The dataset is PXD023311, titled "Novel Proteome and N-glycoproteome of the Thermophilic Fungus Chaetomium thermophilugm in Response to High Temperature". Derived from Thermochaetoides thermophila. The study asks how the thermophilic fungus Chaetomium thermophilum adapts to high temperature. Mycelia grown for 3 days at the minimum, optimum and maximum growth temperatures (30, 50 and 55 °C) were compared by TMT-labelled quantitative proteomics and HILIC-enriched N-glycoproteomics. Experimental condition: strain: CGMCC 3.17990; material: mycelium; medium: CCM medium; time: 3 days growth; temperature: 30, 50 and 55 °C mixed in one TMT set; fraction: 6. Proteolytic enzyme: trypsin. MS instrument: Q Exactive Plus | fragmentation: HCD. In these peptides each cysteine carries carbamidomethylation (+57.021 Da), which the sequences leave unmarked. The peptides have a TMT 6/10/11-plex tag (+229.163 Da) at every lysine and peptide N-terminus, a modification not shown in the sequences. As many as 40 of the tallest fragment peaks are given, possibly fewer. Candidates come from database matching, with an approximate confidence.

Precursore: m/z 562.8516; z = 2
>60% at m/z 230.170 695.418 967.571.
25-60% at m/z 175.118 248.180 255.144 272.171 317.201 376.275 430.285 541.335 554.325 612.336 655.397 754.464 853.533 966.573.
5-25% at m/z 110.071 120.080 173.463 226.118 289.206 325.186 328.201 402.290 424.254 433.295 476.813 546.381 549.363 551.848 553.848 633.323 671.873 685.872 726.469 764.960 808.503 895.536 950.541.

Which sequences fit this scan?
SLPQVVPR - 99%

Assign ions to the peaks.
175.118  y(1)
226.118  internal PQ
230.170  intact tag
255.144  y(2)-NH3
272.171  y(2)
289.206  a(1)
317.201  b(1)
325.186  internal PQV
402.290  a(2)
424.254  internal PQVV
430.285  b(2)
553.848  parent-H2O++
655.397  b(4)
695.418  y(6)
726.469  a(5)
754.464  b(5)
808.503  y(7)
853.533  b(6)

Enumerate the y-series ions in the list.
y1, y2, y6 and y7.

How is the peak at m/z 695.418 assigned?
The annotation at m/z 695.418 is y(6), which stands for the last 6 residues (PQVVPR), charge 1+.

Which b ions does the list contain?
b1, b2, b4, b5 and b6.